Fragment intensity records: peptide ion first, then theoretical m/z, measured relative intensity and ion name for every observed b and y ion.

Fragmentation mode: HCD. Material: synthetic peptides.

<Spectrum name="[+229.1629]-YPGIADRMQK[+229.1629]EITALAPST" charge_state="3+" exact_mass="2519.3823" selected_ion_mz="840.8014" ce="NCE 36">
<x>1109.127 1073.608 1064.585 1017.066 981.548 931.024 874.482 846.456 837.974 809.961 731.429 660.392 547.308 501.782 393.234 375.187 304.150 207.098 120.066</x>
<abundance>0.290 0.410 0.070 0.730 0.410 0.120 0.180 0.150 0.060 0.030 0.040 0.050 0.050 0.040 0.610 0.140 1.000 0.210 0.020</abundance>
<label>"b16(2+)" "b15(2+)" "y18(2+)" "b14(2+)" "b13(2+)" "b12(2+)" "b11(2+)" "b6" "y13(2+)" "b10(2+)" "b5" "b4" "b3" "b7(2+)" "b1" "y4" "y3" "y2" "y1"</label>
</Spectrum>

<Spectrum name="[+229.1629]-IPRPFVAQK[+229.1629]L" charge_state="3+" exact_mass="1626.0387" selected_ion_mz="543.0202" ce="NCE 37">
<x>1138.693 1031.645 1010.635 939.598 934.592 787.524 688.456 642.903 617.418 596.408 569.850 516.326 505.821 489.360 470.303 420.768 347.234 343.254 309.213 298.708 245.184 132.102</x>
<abundance>0.060 0.240 0.030 0.020 0.040 0.210 0.830 1.000 0.380 0.050 0.170 0.090 0.080 0.450 0.110 0.110 0.020 0.940 0.020 0.470 0.040 0.080</abundance>
<label>"b8" "y7" "b7" "b6" "y6" "y5" "y4" "y9(2+)" "y3" "b3" "b8(2+)" "y7(2+)" "b7(2+)" "y2" "b6(2+)" "b5(2+)" "b4(2+)" "b1" "y3(2+)" "b3(2+)" "y2(2+)" "y1"</label>
</Spectrum>

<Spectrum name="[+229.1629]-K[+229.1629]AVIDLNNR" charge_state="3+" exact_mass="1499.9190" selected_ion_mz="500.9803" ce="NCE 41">
<x>985.645 914.505 843.468 744.400 658.465 631.316 606.889 587.428 549.868 516.289 493.326 435.812 403.205 379.270 329.736 294.218 289.162 175.119</x>
<abundance>0.040 0.200 0.100 0.170 0.050 0.120 0.090 0.030 0.090 0.720 1.000 0.090 0.040 0.280 0.240 0.130 0.040 0.190</abundance>
<label>"b5" "y8" "y7" "y6" "b2" "y5" "b7(2+)" "b1" "b6(2+)" "y4" "b5(2+)" "b4(2+)" "y3" "b3(2+)" "b2(2+)" "b1(2+)" "y2" "y1"</label>
</Spectrum>

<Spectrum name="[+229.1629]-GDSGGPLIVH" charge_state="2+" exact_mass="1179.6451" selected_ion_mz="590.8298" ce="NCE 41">
<x>1025.583 926.514 813.430 700.346 635.388 603.294 546.272 489.251 402.219 368.229 287.192 255.145 156.077</x>
<abundance>0.020 0.140 0.640 0.160 0.020 0.800 0.080 0.050 0.150 0.010 0.030 0.210 1.000</abundance>
<label>"b9" "b8" "b7" "b6" "y6" "b5" "b4" "b3" "b2" "y3" "b1" "y2" "y1"</label>
</Spectrum>

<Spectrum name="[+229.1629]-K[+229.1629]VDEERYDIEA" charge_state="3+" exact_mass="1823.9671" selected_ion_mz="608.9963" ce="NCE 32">
<x>1238.554 1139.485 1024.458 895.416 868.467 803.946 801.523 766.373 747.404 608.359 530.308 465.787 401.265 343.752 294.218 219.098</x>
<abundance>0.053 0.053 0.263 0.105 0.079 0.105 0.026 0.079 0.263 0.079 0.211 0.290 1.000 0.105 0.158 0.053</abundance>
<label>"y10" "y9" "y8" "y7" "b10(2+)" "b9(2+)" "b3" "y6" "b8(2+)" "b6(2+)" "b5(2+)" "b4(2+)" "b3(2+)" "b2(2+)" "b1(2+)" "y2"</label>
</Spectrum>

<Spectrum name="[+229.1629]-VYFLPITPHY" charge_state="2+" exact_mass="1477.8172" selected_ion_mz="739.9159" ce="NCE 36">
<x>1063.639 962.591 849.507 752.454 727.377 649.379 639.370 517.241 492.302 416.193 329.239 319.140</x>
<abundance>0.110 0.160 0.070 1.000 0.030 0.010 0.570 0.020 0.190 0.250 0.120 0.290</abundance>
<label>"b7" "b6" "b5" "b4" "y6" "b9(2+)" "b3" "y4" "b2" "y3" "b1" "y2"</label>
</Spectrum>

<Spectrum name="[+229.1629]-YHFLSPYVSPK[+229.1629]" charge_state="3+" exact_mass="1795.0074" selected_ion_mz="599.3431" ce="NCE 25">
<x>919.545 877.477 822.492 790.445 677.361 662.350 659.429 618.834 569.300 560.361 530.292 503.792 487.768 473.328 460.276 439.242 395.726 376.276 339.184 280.684 237.168</x>
<abundance>0.211 0.526 0.105 0.263 0.105 0.316 0.474 0.368 0.631 1.000 0.105 0.158 0.105 1.000 0.526 0.368 0.158 0.211 0.158 0.105 0.211</abundance>
<label>"y6" "b5" "y5" "b4" "b3" "b9(2+)" "y4" "b8(2+)" "b7(2+)" "y3" "b2" "y7(2+)" "b6(2+)" "y2" "y6(2+)" "b5(2+)" "b4(2+)" "y1" "b3(2+)" "y3(2+)" "y2(2+)"</label>
</Spectrum>

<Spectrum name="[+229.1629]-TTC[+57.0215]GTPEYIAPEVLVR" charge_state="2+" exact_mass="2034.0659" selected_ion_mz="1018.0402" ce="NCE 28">
<x>1603.815 1549.741 1443.784 1386.763 1323.645 1285.715 1252.608 1139.524 1059.620 976.461 896.556 783.472 750.365 712.435 649.318 592.296 486.340 432.266 387.271 331.218 175.119</x>
<abundance>0.062 0.062 0.125 0.062 0.375 0.875 0.250 0.125 0.250 0.312 0.125 0.312 1.000 0.375 0.125 0.188 0.375 0.188 0.062 0.312 0.375</abundance>
<label>"y14" "b12" "y13" "y12" "b10" "y11" "b9" "b8" "y9" "b7" "y8" "y7" "b5" "y6" "b4" "b3" "y4" "b2" "y3" "b1" "y1"</label>
</Spectrum>

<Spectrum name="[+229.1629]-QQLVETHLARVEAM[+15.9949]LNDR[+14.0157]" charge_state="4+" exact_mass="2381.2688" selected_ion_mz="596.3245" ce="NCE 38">
<x>1065.589 928.530 926.501 892.460 852.983 842.925 827.482 817.465 778.404 749.361 727.880 698.440 678.324 659.351 625.359 618.003 602.809 599.371 595.309 589.840 568.991 567.290 545.312 533.298 531.289 519.272 502.298 486.287 485.589 469.275 418.204 358.229 304.162 189.135</x>
<abundance>0.020 0.130 0.010 0.040 0.030 0.150 0.250 0.030 0.110 0.030 0.150 0.270 0.020 0.350 0.030 0.020 0.180 0.720 0.030 0.030 0.040 0.020 0.050 0.070 0.110 0.070 0.010 1.000 0.170 0.040 0.090 0.170 0.020 0.390</abundance>
<label>"b7" "b6" "b14(2+)" "y15(2+)" "b13(2+)" "y14(2+)" "b5" "b12(2+)" "y13(2+)" "y6" "y12(2+)" "b4" "y5" "y11(2+)" "b9(2+)" "b14(3+)" "y10(2+)" "b3" "y15(3+)" "b8(2+)" "b13(3+)" "y9(2+)" "b12(3+)" "b7(2+)" "y4" "y13(3+)" "b11(3+)" "b2" "y12(3+)" "b10(3+)" "y3" "b1" "y2" "y1"</label>
</Spectrum>

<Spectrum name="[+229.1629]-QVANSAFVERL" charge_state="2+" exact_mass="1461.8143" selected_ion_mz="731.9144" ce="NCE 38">
<x>1175.626 1105.600 1046.583 1006.532 947.515 935.495 821.452 800.446 734.420 729.409 666.367 663.382 642.377 528.334 516.314 457.297 417.246 358.229 288.203 132.102</x>
<abundance>0.080 0.270 0.080 0.240 0.330 0.100 0.080 0.470 0.070 0.240 0.160 0.060 0.180 0.220 0.050 0.360 0.070 1.000 0.380 0.020</abundance>
<label>"b9" "y10" "b8" "y9" "b7" "y8" "y7" "b6" "y6" "b5" "b10(2+)" "y5" "b4" "b3" "y4" "b2" "y3" "b1" "y2" "y1"</label>
</Spectrum>

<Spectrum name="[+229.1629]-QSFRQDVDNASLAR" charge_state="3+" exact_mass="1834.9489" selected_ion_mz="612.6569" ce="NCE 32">
<x>1088.533 960.474 845.448 831.426 795.907 746.379 739.871 739.365 696.355 695.849 660.331 631.352 603.309 592.329 545.796 517.309 496.262 446.272 445.261 438.748 374.719 359.240 358.229 246.156 175.119 120.081</x>
<abundance>0.040 0.060 0.310 0.220 0.240 0.210 0.390 0.270 0.120 0.120 0.140 0.590 1.000 0.140 0.060 0.060 0.840 0.090 0.080 0.040 0.190 0.030 0.080 0.040 0.370 0.040</abundance>
<label>"y10" "y9" "y8" "b13(2+)" "b12(2+)" "y7" "y13(2+)" "b11(2+)" "y12(2+)" "b10(2+)" "b9(2+)" "y6" "b8(2+)" "b3" "b7(2+)" "y5" "b6(2+)" "y4" "b2" "b5(2+)" "b4(2+)" "y3" "b1" "y2" "y1" "immonium F"</label>
</Spectrum>

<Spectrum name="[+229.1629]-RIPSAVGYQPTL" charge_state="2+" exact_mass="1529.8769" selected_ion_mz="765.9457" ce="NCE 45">
<x>1201.689 1073.630 910.567 853.546 754.477 683.440 601.348 537.319 499.355 455.787 427.276 386.271 330.202 233.150 132.102</x>
<abundance>0.020 0.090 0.340 0.090 0.280 0.120 0.040 0.060 0.140 0.430 0.190 1.000 0.240 0.710 0.120</abundance>
<label>"b9" "b8" "b7" "b6" "b5" "b4" "b9(2+)" "b8(2+)" "b2" "b7(2+)" "b6(2+)" "b1" "y3" "y2" "y1"</label>
</Spectrum>

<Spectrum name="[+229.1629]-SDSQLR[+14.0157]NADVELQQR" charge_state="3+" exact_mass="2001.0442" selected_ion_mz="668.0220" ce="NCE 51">
<x>1230.628 1072.538 958.495 887.458 772.431 760.404 729.873 673.363 665.352 647.320 615.817 558.304 544.320 522.785 519.261 465.764 432.229 431.236 317.202 303.178 175.119</x>
<abundance>0.030 0.110 0.100 0.070 0.300 0.140 0.050 0.110 0.050 0.580 0.800 0.060 0.290 0.050 0.510 0.060 1.000 0.130 0.190 0.160 0.850</abundance>
<label>"b9" "y9" "y8" "y7" "y6" "b5" "b11(2+)" "y5" "b10(2+)" "b4" "b9(2+)" "b8(2+)" "y4" "b7(2+)" "b3" "b6(2+)" "b2" "y3" "b1" "y2" "y1"</label>
</Spectrum>